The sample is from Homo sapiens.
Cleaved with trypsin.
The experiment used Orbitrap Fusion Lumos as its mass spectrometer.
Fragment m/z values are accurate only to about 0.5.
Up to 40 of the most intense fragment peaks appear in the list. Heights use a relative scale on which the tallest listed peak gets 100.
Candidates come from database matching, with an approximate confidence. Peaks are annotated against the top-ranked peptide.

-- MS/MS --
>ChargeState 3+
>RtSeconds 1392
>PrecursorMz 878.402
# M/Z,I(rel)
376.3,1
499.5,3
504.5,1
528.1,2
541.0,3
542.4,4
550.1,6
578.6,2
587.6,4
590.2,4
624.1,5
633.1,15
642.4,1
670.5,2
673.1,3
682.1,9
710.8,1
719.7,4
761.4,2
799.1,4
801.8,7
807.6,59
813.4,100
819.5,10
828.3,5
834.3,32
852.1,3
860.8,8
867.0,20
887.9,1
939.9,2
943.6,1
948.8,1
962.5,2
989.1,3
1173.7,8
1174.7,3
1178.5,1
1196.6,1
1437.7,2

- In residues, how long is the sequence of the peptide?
  The peptide has 18 residues.

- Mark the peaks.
  y1 (376.3) | y4 (761.4) | y6 (962.5) | y8 (1173.7) | y8(2+) (587.6) | y10 (1437.7) | y10(2+) (719.7) | b8 (1196.6) | y12-H3PO4(2+) (799.1) | y15-H3PO4(3+) (633.1) | b3-H3PO4 (542.4) | b7-H3PO4(2+) (499.5) | b8-H3PO4(2+) (550.1) | b10-H3PO4(2+) (682.1) | y8 isotope (1174.7)

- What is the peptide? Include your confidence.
  (+229.16)-WGS(+79.97)QGNRTPS(+79.97)PNSNEQQK(+229.16) (prob. 0.90) / (+229.16)-WGS(+79.97)QGNRT(+79.97)PSPNSNEQQK(+229.16) (prob. 0.05)
The doubt is over which residue is modified.